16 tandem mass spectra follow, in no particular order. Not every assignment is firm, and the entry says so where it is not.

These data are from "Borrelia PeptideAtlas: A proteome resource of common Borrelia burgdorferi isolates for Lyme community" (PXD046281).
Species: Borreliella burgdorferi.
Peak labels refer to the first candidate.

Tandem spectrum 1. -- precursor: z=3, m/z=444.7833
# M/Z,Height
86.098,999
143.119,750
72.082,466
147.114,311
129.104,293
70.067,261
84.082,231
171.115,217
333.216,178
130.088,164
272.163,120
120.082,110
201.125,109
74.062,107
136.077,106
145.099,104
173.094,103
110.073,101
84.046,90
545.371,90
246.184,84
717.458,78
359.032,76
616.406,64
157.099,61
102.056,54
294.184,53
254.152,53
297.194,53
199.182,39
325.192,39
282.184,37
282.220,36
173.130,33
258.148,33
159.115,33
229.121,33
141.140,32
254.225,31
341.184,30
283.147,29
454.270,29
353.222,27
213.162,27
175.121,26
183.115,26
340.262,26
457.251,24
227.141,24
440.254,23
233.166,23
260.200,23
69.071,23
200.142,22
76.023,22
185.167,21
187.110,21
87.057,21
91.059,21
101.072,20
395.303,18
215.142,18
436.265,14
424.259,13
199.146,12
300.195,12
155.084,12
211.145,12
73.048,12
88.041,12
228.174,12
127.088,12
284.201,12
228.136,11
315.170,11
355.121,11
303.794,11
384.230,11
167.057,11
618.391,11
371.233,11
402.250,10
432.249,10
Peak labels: -
Shortlist: not identified
Precursor neutral mass: 1331.328 Da

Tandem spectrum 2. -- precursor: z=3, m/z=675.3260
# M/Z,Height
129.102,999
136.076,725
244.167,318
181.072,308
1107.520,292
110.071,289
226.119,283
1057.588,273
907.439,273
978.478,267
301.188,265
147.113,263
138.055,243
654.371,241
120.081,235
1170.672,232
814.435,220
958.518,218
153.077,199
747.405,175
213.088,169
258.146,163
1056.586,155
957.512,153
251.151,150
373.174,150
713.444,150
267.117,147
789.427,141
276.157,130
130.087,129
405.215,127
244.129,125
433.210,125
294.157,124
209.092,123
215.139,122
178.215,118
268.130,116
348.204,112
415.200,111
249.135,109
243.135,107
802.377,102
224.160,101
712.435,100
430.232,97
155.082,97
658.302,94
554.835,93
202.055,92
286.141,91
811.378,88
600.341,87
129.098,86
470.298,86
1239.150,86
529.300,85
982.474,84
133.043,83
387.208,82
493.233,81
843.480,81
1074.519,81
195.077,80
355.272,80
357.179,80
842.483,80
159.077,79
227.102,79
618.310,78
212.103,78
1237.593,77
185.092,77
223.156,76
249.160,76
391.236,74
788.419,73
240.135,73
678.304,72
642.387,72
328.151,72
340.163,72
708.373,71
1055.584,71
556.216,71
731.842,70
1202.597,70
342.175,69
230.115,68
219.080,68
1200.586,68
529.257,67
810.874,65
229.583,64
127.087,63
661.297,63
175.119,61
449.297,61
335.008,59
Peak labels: -
Shortlist: unidentified
Precursor neutral mass: 2022.956 Da

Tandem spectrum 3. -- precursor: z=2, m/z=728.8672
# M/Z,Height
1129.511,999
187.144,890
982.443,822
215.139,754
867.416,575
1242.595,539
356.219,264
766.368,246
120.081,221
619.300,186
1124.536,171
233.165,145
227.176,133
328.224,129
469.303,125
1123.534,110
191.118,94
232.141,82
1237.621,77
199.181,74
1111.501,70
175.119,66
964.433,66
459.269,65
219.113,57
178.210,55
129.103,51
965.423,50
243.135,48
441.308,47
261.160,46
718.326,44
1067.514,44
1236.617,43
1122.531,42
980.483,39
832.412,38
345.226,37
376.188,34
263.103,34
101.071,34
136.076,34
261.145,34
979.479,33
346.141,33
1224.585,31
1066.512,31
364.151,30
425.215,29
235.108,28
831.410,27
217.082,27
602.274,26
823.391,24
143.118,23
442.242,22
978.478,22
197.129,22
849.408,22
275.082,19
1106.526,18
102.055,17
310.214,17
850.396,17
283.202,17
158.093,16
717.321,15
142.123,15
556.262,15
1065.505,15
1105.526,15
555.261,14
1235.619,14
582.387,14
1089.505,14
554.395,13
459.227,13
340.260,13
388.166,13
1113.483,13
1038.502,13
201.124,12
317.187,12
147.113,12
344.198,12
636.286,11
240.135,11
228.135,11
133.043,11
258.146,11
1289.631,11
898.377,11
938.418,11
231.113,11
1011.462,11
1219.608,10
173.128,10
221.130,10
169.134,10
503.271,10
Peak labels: -
Shortlist: no peptide assigned
Precursor neutral mass: 1455.720 Da

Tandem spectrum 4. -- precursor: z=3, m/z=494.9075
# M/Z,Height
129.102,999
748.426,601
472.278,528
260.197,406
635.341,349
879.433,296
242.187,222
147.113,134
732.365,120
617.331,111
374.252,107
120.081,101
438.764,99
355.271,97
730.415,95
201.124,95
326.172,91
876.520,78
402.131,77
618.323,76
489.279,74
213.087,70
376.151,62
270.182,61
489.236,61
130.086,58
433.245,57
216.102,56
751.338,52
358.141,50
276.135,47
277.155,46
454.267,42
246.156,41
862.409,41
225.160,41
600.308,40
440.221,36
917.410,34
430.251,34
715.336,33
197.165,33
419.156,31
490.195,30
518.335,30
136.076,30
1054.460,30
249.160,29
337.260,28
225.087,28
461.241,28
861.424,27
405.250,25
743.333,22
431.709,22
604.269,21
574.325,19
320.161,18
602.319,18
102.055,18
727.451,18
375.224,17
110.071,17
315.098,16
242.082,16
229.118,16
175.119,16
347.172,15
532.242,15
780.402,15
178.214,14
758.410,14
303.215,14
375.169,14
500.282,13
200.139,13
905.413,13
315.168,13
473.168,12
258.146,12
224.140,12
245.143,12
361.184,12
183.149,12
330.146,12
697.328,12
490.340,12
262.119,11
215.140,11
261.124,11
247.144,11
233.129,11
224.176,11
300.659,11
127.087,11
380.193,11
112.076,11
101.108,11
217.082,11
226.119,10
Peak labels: -
Shortlist: unidentified
Precursor neutral mass: 1481.701 Da

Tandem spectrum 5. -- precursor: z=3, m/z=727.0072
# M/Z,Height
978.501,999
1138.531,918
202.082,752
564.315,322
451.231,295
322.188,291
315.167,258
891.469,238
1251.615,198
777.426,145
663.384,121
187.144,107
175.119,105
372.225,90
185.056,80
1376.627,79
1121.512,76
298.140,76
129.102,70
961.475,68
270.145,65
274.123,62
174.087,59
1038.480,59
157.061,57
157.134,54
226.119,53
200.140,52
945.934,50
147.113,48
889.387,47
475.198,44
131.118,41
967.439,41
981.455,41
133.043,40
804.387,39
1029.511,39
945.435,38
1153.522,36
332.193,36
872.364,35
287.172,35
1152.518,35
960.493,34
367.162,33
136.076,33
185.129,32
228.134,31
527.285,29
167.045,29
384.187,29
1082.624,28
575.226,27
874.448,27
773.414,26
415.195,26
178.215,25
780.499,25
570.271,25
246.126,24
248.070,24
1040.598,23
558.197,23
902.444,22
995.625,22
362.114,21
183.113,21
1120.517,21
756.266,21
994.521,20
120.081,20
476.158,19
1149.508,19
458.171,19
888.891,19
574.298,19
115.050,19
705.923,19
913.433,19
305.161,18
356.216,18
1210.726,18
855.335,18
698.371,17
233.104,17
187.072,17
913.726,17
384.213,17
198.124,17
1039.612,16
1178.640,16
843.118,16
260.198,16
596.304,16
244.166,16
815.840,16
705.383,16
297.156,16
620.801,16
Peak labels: y(1) 175.119, y(2) 322.188, y(3) 451.231, y(3)^2 226.119, y(4) 564.315, y(5) 663.384, y(5)^2 332.193, y(6) 777.426, y(7) 891.469, y(8) 978.501, y(9) 1138.531, y(10) 1251.615, y(2)-17 305.161, y(7)-17 874.448, y(8)-18 960.493, y(8)-17 961.475, y(9)-18 1120.517, y(9)-17 1121.512, b(5)-18^2 315.167, internal-SN-28 174.087, internal-NL-28 200.140, internal-SN 202.082, internal-NL 228.134, internal-LC(cam)-28 246.126, internal-C(cam)S 248.070, internal-LC(cam) 274.123, internal-C(cam)SN 362.114, internal-SNNV 415.195, internal-NLC(cam)S 475.198, internal-C(cam)SNN 476.158, immonium F 120.081, immonium C(cam) 133.043
Shortlist:
1. FEELKS(ph)NLC(cam)SNNVIEFR | 99%
Modifications: phosphorylation on S6 and carbamidomethylation on C9; Precursor mass error: +8.3 ppm; Explained intensity: 71%; Precursor neutral mass: 2178.000 Da; Order not fixed by the main ion series: F1-N7

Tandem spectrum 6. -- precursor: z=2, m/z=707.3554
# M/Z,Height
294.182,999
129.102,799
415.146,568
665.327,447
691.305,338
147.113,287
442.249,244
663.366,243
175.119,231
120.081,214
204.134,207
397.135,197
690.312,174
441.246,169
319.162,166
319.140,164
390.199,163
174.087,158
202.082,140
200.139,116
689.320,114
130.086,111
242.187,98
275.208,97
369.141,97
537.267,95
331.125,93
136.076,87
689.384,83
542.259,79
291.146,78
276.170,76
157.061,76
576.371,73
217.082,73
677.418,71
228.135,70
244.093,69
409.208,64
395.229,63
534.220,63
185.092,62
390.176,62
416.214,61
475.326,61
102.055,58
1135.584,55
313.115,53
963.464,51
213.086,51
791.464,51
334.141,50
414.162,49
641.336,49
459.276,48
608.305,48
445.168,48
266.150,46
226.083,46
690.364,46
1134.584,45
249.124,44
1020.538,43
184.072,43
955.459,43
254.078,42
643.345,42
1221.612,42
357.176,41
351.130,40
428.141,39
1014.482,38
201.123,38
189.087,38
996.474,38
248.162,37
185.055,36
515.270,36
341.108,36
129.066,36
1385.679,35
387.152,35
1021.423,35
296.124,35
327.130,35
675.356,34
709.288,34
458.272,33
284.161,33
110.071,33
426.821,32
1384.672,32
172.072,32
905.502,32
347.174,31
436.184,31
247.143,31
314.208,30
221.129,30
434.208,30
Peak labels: -
Shortlist: none found
Precursor neutral mass: 1412.696 Da

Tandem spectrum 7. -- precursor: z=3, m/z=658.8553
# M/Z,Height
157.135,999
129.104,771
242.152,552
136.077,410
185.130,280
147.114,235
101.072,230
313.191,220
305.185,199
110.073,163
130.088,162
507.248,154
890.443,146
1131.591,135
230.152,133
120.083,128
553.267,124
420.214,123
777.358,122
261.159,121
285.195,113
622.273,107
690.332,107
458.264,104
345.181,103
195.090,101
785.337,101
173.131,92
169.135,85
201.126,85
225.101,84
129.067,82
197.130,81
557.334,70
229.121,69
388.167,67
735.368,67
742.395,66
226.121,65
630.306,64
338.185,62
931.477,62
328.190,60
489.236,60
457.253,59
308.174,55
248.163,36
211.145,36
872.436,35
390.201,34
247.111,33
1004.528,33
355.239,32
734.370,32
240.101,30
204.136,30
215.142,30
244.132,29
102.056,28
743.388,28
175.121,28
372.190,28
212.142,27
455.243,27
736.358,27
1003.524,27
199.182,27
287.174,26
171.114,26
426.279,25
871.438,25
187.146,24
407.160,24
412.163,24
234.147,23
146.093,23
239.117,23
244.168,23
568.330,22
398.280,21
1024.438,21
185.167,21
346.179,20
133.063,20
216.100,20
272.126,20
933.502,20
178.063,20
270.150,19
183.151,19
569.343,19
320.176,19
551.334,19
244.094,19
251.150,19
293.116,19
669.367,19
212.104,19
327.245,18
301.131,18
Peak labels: -
Shortlist: none found
Precursor neutral mass: 1973.544 Da

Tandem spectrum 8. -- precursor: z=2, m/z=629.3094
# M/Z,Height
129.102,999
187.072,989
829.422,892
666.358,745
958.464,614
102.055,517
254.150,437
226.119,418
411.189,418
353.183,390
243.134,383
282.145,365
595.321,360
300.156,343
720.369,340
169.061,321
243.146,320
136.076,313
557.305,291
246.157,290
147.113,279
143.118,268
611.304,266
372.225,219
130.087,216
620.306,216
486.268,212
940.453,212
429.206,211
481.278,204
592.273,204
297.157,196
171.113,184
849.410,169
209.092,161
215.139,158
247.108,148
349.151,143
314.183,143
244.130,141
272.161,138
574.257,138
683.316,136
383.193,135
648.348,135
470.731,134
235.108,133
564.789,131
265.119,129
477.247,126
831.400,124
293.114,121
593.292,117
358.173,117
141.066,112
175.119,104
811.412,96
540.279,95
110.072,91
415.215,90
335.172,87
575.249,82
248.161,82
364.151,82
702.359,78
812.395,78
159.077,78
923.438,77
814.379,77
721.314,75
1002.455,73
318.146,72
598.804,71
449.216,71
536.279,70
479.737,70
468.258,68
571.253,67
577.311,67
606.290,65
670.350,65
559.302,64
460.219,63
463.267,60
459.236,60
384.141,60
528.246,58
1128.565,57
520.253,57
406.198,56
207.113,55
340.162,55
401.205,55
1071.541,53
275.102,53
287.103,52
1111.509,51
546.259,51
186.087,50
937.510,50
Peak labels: -
Shortlist: unknown
Precursor neutral mass: 1256.604 Da

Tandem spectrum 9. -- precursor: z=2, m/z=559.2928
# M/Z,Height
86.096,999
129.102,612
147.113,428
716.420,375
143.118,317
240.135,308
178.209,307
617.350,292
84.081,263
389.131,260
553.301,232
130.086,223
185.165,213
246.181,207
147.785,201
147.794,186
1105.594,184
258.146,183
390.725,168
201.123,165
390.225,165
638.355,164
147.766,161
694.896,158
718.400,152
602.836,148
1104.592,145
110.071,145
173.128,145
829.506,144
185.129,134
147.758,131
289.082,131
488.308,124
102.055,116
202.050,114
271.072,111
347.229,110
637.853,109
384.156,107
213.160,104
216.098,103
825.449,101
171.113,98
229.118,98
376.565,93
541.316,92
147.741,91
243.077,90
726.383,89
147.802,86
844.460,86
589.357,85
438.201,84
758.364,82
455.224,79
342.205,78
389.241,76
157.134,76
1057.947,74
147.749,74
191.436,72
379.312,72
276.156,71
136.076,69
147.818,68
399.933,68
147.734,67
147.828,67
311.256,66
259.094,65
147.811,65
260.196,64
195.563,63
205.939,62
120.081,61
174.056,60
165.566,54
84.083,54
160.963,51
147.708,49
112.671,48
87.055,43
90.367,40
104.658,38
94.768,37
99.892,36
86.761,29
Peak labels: y(1) 147.113, y(2) 246.181, y(4) 488.308, y(5) 617.350, y(1)-18 129.102, y(1)-17 130.086, immonium K-17 84.081, immonium L/I 86.096, immonium E 102.055, immonium Y 136.076
Shortlist:
1. KY(ph)KEEIVK as its M+1 isotope | 99%
Modifications: phosphorylation on Y2; Explained intensity: 27%; Precursor neutral mass: 1116.571 Da (M+1 peak); Order not fixed by the main ion series: K1-K3, E5-I6

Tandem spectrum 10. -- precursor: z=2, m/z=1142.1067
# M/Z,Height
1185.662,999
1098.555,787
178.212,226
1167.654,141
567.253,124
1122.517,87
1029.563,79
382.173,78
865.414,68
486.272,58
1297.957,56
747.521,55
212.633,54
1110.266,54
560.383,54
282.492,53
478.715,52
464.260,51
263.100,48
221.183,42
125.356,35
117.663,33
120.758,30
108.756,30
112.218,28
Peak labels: -
Shortlist: unassigned
Precursor neutral mass: 2282.199 Da

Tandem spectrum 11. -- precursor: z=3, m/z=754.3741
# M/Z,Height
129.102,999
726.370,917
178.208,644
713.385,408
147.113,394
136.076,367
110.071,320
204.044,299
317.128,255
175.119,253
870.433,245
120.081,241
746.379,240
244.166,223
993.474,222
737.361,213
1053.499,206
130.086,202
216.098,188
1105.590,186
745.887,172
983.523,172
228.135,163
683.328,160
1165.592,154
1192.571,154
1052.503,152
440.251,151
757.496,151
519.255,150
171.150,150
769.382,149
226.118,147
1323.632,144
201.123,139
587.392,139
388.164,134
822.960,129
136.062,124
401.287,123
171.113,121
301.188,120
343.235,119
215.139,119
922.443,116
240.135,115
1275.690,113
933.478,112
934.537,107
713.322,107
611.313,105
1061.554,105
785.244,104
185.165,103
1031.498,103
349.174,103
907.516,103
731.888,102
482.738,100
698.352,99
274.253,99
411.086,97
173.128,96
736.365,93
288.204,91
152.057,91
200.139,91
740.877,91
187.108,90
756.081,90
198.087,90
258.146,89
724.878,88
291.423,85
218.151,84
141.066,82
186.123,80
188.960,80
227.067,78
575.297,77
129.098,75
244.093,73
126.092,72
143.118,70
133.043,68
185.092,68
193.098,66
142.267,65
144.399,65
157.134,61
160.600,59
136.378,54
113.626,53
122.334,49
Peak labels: -
Shortlist: not identified
Precursor neutral mass: 2260.100 Da

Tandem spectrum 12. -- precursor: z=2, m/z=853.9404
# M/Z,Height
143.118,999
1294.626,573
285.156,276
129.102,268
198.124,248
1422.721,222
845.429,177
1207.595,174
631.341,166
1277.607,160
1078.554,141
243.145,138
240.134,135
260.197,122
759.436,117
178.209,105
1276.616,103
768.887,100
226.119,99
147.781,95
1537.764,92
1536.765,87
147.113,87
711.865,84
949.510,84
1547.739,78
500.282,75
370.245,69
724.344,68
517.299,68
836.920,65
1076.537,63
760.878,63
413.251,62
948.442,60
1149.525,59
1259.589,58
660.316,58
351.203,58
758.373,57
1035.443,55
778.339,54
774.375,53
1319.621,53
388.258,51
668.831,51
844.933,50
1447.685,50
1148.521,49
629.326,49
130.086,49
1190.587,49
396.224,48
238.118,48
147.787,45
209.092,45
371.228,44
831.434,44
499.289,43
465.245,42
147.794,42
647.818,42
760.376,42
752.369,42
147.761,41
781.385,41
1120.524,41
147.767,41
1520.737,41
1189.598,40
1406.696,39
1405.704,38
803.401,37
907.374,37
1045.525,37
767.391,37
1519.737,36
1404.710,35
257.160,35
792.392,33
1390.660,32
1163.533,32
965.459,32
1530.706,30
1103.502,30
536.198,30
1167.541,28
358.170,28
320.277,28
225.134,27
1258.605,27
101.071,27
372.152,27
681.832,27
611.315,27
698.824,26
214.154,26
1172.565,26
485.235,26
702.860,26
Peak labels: -
Shortlist: not identified
Precursor neutral mass: 1705.866 Da

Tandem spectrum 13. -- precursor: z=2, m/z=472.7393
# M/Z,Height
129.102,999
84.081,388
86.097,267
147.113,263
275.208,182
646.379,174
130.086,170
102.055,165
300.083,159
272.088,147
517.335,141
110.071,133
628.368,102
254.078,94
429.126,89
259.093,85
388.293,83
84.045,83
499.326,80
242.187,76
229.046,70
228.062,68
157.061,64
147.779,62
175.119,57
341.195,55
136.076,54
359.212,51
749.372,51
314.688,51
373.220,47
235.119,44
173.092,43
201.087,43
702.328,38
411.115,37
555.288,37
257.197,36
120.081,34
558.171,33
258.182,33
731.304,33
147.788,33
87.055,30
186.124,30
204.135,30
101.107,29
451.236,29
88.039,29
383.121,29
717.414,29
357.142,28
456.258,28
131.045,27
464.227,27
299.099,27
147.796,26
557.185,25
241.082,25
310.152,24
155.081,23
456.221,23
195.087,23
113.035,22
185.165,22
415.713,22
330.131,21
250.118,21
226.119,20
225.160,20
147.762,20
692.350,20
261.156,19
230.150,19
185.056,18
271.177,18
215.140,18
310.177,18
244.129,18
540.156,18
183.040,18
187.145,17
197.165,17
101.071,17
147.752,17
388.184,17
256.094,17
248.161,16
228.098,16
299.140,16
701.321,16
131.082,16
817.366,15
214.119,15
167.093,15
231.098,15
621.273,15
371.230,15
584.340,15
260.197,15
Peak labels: y(1) 147.113, y(2) 275.208, y(3) 388.293, y(4) 517.335, y(5) 646.379, y(1)-18 129.102, y(1)-17 130.086, y(2)-18 257.197, y(2)-17 258.182, y(4)-18 499.326, y(5)-18 628.368, y(5)-18^2 314.688, a(1) 101.107, internal-EIK 371.230, immonium E-18 84.045, immonium K-17 84.081, immonium L/I 86.097, immonium E 102.055
Shortlist:
1. KS(ph)EEIKK as its M+3 isotope | 95%
2. S(ph)KEEIKK as its M+3 isotope | 5%
Modifications: phosphorylation on S2; Explained intensity: 53%; Precursor neutral mass: 943.464 Da (M+3 peak); Order not fixed by the main ion series: K1-S2

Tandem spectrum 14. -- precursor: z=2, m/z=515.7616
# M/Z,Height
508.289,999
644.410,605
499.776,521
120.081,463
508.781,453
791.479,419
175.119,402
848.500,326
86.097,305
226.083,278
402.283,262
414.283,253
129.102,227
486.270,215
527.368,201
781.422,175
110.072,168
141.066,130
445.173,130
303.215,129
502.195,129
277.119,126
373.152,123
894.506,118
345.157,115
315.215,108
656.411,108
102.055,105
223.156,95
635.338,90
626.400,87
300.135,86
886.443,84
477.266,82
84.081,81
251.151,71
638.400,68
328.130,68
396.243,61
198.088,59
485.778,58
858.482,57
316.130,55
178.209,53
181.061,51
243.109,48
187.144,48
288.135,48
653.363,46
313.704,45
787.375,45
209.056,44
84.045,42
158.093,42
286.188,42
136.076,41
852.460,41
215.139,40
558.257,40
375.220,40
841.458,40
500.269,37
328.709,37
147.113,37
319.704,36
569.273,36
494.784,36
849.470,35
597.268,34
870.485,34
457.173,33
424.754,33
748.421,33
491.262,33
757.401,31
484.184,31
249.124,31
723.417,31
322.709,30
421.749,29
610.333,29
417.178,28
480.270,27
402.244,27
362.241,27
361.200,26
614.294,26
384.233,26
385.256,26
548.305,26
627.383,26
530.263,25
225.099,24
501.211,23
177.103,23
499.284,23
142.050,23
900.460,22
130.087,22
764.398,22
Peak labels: y(1) 175.119, y(2) 303.215, y(5) 644.410, y(5)^2 322.709, y(6) 791.479, y(6)^2 396.243, y(7) 848.500, y(7)^2 424.754, y(1)-17 158.093, y(2)-17 286.188, y(5)-18 626.400, y(5)-17 627.383, y(5)-18^2 313.704, b(2)-98 141.066, b(3)-98 288.135, b(4)-98 417.178, immonium E-18 84.045, immonium K-17 84.081, immonium L/I 86.097, immonium E 102.055, immonium F 120.081
Shortlist:
1. T(ph)GFEVLKR as its M+1 isotope | 80%
2. T(ph)GFELVKR as its M+1 isotope | 20%
Precursor neutral mass: 1029.509 Da (M+1 peak)

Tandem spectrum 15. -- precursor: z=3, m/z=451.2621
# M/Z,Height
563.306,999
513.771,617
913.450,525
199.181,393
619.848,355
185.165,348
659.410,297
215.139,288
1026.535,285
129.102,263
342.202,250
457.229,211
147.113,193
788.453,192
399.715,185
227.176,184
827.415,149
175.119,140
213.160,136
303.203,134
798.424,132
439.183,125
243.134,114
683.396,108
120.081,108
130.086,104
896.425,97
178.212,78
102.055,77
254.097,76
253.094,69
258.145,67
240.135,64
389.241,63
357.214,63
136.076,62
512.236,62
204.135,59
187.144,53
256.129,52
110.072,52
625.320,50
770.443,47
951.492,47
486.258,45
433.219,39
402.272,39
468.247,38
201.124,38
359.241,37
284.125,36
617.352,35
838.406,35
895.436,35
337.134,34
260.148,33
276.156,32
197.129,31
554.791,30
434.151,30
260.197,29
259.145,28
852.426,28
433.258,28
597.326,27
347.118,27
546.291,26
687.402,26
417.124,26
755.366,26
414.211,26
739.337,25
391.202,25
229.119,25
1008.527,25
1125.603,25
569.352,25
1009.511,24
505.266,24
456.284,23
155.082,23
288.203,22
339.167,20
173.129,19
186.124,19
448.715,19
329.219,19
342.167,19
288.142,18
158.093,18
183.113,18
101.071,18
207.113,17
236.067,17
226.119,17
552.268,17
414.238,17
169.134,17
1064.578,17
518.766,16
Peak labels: y(1) 175.119, y(8) 1026.535, y(8)^2 513.771, y(9) 1125.603, y(9)^2 563.306, y(10)^2 619.848, b(2) 227.176, y(1)-17 158.093, y(8)-18 1008.527, y(8)-17 1009.511, y(9)-17^2 554.791, a(2) 199.181
Shortlist:
1. LIVKILS(ph)N(deam)KSR | 90%
Modifications: phosphorylation on S7 and deamidation on N8; Precursor mass error: +0.6 ppm; Explained intensity: 33%; Precursor neutral mass: 1350.764 Da; Order not fixed by the main ion series: K4-S10

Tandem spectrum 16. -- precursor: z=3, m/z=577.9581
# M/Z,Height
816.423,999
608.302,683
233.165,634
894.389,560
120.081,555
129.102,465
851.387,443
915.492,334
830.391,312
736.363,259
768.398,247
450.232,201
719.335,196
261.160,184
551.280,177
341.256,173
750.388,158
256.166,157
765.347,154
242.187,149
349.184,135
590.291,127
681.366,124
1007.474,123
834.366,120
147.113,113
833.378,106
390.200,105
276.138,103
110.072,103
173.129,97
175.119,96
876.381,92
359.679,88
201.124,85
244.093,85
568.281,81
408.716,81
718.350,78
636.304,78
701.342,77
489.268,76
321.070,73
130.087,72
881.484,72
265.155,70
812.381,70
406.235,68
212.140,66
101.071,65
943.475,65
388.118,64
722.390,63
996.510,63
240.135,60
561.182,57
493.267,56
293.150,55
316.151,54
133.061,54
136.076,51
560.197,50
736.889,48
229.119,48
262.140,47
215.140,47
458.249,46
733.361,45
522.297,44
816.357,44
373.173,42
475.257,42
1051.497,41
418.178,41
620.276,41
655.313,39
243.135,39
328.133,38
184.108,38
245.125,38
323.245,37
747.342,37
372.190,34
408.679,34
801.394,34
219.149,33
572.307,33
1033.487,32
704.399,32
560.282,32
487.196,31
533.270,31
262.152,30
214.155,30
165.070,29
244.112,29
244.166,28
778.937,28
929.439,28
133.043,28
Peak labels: -
Shortlist: no confident match
Precursor neutral mass: 1730.852 Da